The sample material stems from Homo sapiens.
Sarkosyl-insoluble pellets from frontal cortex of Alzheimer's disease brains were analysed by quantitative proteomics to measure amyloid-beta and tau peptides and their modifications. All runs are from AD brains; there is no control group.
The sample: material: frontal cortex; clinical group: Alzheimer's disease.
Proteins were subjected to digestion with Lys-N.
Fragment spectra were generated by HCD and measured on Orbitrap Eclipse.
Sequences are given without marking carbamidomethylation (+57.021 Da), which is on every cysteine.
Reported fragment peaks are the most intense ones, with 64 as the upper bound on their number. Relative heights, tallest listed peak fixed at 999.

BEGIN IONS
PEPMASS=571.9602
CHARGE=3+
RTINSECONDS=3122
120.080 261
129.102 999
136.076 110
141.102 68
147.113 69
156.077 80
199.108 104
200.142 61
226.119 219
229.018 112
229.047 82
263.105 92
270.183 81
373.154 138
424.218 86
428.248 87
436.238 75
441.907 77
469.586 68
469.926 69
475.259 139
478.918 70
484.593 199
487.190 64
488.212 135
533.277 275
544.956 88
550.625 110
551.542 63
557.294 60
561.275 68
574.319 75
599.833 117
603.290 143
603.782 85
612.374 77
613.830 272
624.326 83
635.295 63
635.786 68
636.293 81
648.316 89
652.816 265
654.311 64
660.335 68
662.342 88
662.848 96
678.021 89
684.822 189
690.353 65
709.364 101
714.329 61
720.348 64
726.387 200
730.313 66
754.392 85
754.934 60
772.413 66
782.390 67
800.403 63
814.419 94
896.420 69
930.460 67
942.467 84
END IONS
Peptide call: KGVIVDKDFSHPQM(ox)P, 90%
Molecular formula: C76H120N20O23S
Backbone bonds with an ion: 4 of 14
Neutral mass: 1712.859 Da
Stretches of unproven order: K1-D6, K7-D8, F9-H11, P12-Q13, M14-P15
Peaks accounted for: 120.080 = F immonium; 199.108 = y2-CH4SO; 263.105 = y2; 373.154 = y3-H2O; 424.218 = y4-CH4SO; 428.248 = b8++; 488.212 = y4; 550.625 = prec-CH4SO+++; 561.275 = y5-CH4SO; 612.374 = b6; 613.830 = b11++; 726.387 = b13++